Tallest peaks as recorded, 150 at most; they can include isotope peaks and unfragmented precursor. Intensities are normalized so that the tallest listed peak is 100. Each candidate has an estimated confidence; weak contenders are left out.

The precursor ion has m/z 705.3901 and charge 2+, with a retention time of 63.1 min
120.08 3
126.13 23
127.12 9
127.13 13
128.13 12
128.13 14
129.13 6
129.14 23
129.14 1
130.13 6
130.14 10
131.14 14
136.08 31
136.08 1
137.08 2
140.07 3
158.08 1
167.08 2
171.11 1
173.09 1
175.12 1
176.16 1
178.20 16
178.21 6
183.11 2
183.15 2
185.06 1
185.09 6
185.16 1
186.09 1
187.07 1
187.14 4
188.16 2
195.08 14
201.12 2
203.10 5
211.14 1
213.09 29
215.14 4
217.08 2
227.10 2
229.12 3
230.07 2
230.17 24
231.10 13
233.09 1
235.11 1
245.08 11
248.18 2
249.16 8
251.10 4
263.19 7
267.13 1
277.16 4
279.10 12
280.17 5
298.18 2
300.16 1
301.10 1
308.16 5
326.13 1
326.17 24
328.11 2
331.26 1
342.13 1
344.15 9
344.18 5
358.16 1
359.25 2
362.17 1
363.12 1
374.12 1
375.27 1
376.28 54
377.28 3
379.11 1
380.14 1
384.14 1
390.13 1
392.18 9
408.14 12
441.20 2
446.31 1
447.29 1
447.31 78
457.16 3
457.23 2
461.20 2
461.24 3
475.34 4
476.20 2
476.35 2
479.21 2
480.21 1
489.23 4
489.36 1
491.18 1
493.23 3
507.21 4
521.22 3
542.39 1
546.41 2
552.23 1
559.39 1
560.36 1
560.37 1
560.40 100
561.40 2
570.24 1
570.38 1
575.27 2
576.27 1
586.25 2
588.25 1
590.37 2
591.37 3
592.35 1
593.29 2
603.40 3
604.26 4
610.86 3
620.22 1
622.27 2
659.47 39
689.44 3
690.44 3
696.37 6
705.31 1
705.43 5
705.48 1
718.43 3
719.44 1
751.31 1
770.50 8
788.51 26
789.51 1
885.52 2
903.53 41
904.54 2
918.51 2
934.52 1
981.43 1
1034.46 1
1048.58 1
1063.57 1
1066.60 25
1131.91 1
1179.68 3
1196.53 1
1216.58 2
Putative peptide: ETLYDEVLAK(tmt) (near certain, 99%)
Monoisotopic mass: 1408.7653 Da | Precursor error: +0.3 ppm | Intensity explained: 79% | Bonds covered: 8 of 9 | Protein's organism: Mus musculus | Residues the ladder does not order: E1-T2
Fragment matches:
* 126.13 = reporter
* 127.12 = reporter
* 127.13 = reporter
* 128.13 = reporter
* 128.13 = reporter
* 129.13 = reporter
* 129.14 = reporter
* 129.14 = reporter
* 130.13 = reporter
* 130.14 = reporter
* 131.14 = reporter
* 136.08 = imm. Y
* 137.08 = imm. Y iso1
* 187.14 = internal-TL-CO
* 201.12 = internal-EV-CO
* 203.10 = a2
* 213.09 = b2-H2O
* 215.14 = internal-TL
* 217.08 = internal-DE-CO
* 229.12 = internal-EV
* 230.17 = whole tag
* 231.10 = b2
* 245.08 = internal-DE
* 249.16 = internal-LY-CO
* 251.10 = internal-YD-CO
* 277.16 = internal-LY
* 279.10 = internal-YD
* 326.13 = internal-DEV-H2O
* 326.17 = b3-H2O
* 344.15 = internal-DEV
* 344.18 = b3
* 359.25 = y1-NH3
* 376.28 = y1
* 377.28 = y1 iso1
* 390.13 = internal-YDE-H2O
* 392.18 = internal-LYD
* 408.14 = internal-YDE
* 447.31 = y2
* 457.23 = internal-DEVL
* 489.23 = b4-H2O
* 493.23 = internal-TLYD
* 507.21 = internal-YDEV
* 521.22 = internal-LYDE
* 542.39 = y3-H2O
* 560.40 = y3
* 561.40 = y3 iso1
* 604.26 = b5-H2O
* 622.27 = b5
* 659.47 = y4
* 751.31 = b6
* 770.50 = y5-H2O
* 788.51 = y5
* 789.51 = y5 iso1
* 885.52 = y6-H2O
* 903.53 = y6
* 904.54 = y6 iso1
* 1048.58 = y7-H2O
* 1066.60 = y7
* 1179.68 = y8

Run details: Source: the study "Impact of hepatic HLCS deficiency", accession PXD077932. Source species: Mus musculus. Recorded for this sample: run type: fraction series; material: liver; genotype: Hlcs floxed; time: 24 h fasted; tmt mix: eGFP-injected control and iCre-injected Hlcs liver knockout; fraction: 22. Peptides were produced with trypsin as the protease. Fragmentation: HCD; instrument: Orbitrap Fusion Lumos.